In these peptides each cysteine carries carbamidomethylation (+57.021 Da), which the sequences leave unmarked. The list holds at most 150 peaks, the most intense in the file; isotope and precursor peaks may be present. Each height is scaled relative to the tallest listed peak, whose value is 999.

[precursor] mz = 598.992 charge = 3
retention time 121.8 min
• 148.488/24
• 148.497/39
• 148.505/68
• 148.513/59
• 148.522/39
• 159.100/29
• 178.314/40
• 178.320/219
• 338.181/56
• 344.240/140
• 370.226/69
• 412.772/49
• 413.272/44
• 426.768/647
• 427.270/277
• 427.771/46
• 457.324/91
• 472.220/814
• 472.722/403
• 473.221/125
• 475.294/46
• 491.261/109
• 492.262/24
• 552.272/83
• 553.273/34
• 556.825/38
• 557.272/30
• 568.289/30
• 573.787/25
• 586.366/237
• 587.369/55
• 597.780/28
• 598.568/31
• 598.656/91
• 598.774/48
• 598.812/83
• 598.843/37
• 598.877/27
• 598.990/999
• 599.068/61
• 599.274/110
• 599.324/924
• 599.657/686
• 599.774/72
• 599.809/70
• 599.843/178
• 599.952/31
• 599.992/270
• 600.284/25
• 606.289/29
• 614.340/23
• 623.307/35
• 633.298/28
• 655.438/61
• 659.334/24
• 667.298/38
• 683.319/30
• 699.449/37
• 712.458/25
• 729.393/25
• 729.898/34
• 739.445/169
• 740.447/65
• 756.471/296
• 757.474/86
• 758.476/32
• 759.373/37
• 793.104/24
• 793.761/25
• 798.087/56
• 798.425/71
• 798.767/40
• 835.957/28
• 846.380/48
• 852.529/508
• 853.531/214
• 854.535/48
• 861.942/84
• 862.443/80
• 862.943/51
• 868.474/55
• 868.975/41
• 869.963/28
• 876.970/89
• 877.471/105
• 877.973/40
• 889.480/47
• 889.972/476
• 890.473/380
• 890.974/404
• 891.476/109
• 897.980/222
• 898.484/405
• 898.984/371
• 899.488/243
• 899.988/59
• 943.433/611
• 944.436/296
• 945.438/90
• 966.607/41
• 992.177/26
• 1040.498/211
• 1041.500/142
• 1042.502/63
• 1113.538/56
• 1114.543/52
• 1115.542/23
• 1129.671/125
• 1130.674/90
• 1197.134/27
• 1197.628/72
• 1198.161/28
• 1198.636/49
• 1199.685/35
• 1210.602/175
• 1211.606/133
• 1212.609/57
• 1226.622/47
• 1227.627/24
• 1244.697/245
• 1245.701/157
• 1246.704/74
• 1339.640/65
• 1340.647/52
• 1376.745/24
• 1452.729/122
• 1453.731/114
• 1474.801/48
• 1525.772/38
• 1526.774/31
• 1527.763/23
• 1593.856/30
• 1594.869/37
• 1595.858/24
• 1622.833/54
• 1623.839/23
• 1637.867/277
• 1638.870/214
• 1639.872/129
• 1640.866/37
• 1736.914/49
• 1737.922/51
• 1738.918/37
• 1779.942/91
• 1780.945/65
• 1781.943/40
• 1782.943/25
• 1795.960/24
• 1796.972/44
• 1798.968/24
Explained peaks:
- y2 +YR, 338.181
- y4 +MV, 568.289
- y5 +D, 683.319
- y6 +Y, 846.380
- y7 +P, 943.433
- y7²⁺, 472.220
- y9 +GL, 1113.538
- y9²⁺, 557.272
- y10 +L, 1226.622
- y13 +GLE, 1525.772
- z1 +R, 159.100
- z4 +MVY, 552.272
- z5 +D, 667.298
- z8 +LPY, 1040.498
- z10 +LG, 1210.602
- z11 +E, 1339.640
- z12 +L, 1452.729
- z14 +LG, 1622.833
- b7, 739.445
- b7²⁺, 370.226
- b8 +L, 852.529
- b8²⁺, 426.768
- b9²⁺ +P, 475.294
- b10²⁺ +Y, 556.825
- b11²⁺ +D, 614.340
- b13²⁺ +MV, 729.393
- c3 +RLG, 344.240
- c4 +L, 457.324
- c5 +E, 586.366
- c6 +L, 699.449
- c7 +G, 756.471
- c9 +LP, 966.607
- c10 +Y, 1129.671
- c11 +D, 1244.697
- c13 +MV, 1474.801
- c14 +Y, 1637.867
- z8+H, 1041.500
- z10+H, 1211.606
- z11+H, 1340.647
- z12+H, 1453.731
- z14+H, 1623.839
- prec³⁺, 598.990
- prec²⁺, 897.980
- b8²⁺ iso1, 427.270
- b8²⁺ iso2, 427.771
- y7²⁺ iso1, 472.722
- y7²⁺ iso2, 473.221
- z4 iso1, 553.273
- c5 iso1, 587.369
- prec³⁺ iso1, 599.324
- prec³⁺ iso2, 599.657
- b13²⁺ iso1, 729.898
- b7 iso1, 740.447
- c7 iso1, 757.474
- c7 iso2, 758.476
- b8 iso1, 853.531
- b8 iso2, 854.535
- prec²⁺ iso1, 898.484
- prec²⁺ iso2, 898.984
- prec²⁺ iso3, 899.488
- y7 iso1, 944.436
- y7 iso2, 945.438
- z8+H iso1, 1042.502
- y9 iso1, 1114.543
- y9 iso2, 1115.542
- c10 iso1, 1130.674
- z10+H iso1, 1212.609
- y10 iso1, 1227.627
- c11 iso1, 1245.701
- c11 iso2, 1246.704
- y13 iso1, 1526.774
- c14 iso1, 1638.870
- c14 iso2, 1639.872
- c14 iso3, 1640.866
Likeliest peptide: RLGLELGLPYDMVYR (0.99)
Formula: C82H131N21O22S; Matched intensity: 71%; Cleavages seen: 13 of 14; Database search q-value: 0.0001; Neutral mass: 1793.954 Da; Stretches of unproven order: M12-V13

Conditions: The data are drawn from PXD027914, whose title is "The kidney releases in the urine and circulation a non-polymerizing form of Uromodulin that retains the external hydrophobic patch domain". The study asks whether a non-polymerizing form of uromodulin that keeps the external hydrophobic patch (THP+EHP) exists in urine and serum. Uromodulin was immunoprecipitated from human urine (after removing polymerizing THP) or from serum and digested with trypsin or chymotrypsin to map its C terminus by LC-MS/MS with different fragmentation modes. The peptides come from proteins digested with trypsin. Peptides were fragmented with EThcD.